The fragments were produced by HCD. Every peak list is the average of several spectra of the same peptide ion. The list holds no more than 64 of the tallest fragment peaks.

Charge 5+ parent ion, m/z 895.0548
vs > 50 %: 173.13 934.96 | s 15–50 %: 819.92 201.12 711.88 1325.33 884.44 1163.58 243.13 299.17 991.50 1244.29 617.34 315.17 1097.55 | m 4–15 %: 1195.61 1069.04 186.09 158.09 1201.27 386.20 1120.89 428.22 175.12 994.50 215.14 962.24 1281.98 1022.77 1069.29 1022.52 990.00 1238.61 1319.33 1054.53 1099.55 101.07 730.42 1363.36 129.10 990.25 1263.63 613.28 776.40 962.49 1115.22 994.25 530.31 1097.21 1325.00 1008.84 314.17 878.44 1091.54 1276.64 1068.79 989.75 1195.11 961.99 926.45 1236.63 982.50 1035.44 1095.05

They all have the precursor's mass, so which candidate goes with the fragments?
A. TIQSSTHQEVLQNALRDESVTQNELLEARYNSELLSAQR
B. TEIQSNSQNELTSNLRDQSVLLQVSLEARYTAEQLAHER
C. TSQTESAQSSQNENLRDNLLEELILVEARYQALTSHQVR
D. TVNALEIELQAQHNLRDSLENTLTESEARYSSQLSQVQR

The peptide is TVNALEIELQAQHNLRDSLENTLTESEARYSSQLSQVQR (D). The number of matched b and y ions is 3 for A, 2 for B, 2 for C and 25 for D.

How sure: 99%
Peak labels: 173.13 is a2+ | 934.96 is y16++ | 819.92 is y14++ | 201.12 is b2+ | 711.88 is y12++ | 1325.33 is y34+++ iso1 | 884.44 is y15++ | 1163.58 is y20++ | 243.13 is internal LE | 299.17 is internal NAL | 991.50 is y17++ | 1244.29 is y32+++ | 617.34 is y5+ | 315.17 is b3+ | 1097.55 is y28+++ iso1 | 1195.61 is y10+ | 186.09 is internal NA | 158.09 is y1-NH3+ | 1201.27 is y31+++ | 386.20 is b4+ | 1120.89 is y29+++ | 428.22 is internal NALE | 175.12 is y1+ | 215.14 is internal TL | 1281.98 is y33+++ | 1054.53 is y27+++ | 101.07 is immonium Q | 730.42 is y6+ | 1263.63 is y22++ | 776.40 is y13++ | 530.31 is y4+ | 1097.21 is y28+++ | 1325.00 is y34+++ | 1008.84 is y26+++ | 314.17 is internal ALE | 1195.11 is b21++ | 926.45 is y16-NH3++ | 1236.63 is b22-H2O++ | 982.50 is y17-H2O++